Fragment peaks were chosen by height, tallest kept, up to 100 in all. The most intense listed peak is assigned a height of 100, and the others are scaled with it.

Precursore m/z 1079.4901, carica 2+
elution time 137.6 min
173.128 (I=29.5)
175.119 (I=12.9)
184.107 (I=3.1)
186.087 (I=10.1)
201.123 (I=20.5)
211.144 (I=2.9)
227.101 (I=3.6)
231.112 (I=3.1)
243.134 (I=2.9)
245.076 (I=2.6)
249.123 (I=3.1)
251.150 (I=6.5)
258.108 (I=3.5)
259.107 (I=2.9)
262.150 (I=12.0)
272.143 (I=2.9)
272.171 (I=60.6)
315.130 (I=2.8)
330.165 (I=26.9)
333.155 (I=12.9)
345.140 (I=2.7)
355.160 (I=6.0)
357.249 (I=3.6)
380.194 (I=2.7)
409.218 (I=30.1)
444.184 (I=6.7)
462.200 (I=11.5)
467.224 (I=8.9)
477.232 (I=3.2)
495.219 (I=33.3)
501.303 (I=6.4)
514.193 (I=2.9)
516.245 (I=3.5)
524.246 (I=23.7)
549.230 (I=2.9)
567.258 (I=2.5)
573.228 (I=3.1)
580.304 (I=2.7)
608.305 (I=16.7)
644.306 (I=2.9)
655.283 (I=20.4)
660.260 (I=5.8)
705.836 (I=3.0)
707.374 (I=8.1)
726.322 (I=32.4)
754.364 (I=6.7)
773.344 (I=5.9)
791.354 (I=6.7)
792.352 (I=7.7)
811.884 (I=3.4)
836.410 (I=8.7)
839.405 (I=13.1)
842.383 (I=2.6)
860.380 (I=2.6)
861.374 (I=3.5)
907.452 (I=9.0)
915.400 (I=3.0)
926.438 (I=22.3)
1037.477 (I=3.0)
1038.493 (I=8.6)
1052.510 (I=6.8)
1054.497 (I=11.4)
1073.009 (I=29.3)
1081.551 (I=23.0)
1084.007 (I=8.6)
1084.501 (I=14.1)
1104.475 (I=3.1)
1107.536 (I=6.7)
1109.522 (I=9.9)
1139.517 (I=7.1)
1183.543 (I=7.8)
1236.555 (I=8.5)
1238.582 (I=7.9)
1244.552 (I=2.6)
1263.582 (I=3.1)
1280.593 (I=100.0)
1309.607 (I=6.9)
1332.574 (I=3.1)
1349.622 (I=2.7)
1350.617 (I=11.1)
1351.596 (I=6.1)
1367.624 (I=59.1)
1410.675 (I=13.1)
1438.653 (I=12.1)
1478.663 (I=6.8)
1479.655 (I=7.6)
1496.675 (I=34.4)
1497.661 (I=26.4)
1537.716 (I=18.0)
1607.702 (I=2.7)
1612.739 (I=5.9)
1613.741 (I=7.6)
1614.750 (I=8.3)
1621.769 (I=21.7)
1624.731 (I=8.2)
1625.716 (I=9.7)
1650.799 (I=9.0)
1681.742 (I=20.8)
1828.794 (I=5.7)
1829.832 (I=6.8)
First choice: SIEFGQESPEQSLAMDFSR
Certainty: 99%
Other contenders: none
Mods: none; Chemical formula: C92H140N24O34S; Calculated mass: 2156.9684 Da; Precursor error: -1.3 ppm; Bond coverage: 17 of 18; Source protein: Microtubule-associated protein 1B (MAP1B, P46821); Residues the ladder does not order: S1-I2
Identified fragments:
- a2, 173.128
- y1, 175.119
- internal GQ, 186.087
- b2, 201.123
- internal PE, 227.101
- internal IE, 243.134
- internal QE, 258.108
- y2, 262.150
- internal GQE, 315.130
- b3, 330.165
- internal FGQ, 333.155
- internal QES, 345.140
- internal PEQ, 355.160
- y3, 409.218
- internal EFGQ, 462.200
- b4, 477.232
- b5-H2O, 516.245
- y4, 524.246
- b6-H2O, 644.306
- y5, 655.283
- y6, 726.322
- b7-H2O, 773.344
- b7, 791.354
- y7, 839.405
- b8-H2O, 860.380
- y8, 926.438
- y9-NH3, 1037.477
- y9, 1054.497
- b10, 1104.475
- y10, 1183.543
- y11, 1280.593
- y12-H2O, 1349.622
- y12, 1367.624
- y13-H2O, 1478.663
- y13-NH3, 1479.655
- y13, 1496.675
- y14-NH3, 1607.702
- y14, 1624.731
- y15, 1681.742
- y16, 1828.794

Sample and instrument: Sample origin: Homo sapiens. Sample conditions: strain: K562; treatment: none (nuclear proteome); extract: nuclear extract, FASP digest; method: label-free, SAX fractionation; fraction: SAX pH 3. Method used for fragmentation: HCD.